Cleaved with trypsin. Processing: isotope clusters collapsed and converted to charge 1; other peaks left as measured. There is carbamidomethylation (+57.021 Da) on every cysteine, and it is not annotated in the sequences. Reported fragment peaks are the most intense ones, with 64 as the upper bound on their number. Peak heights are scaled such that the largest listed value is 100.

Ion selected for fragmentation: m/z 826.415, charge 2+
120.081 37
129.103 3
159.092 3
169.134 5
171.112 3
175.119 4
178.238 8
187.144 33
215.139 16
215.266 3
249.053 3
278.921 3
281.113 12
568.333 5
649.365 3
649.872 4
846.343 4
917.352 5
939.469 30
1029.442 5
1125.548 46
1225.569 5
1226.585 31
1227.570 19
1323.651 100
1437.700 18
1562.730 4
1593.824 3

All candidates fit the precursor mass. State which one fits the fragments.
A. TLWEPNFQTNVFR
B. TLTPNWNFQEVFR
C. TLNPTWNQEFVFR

C

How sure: high
Explained peaks: y1 at 175.12, y4 at 568.33, y7 at 939.47, y8 at 1125.55, y9 at 1226.59, y10 at 1323.65, y11 at 1437.70, b2 at 215.14, a2 at 187.14, Imm-F at 120.08, Imm-W at 159.09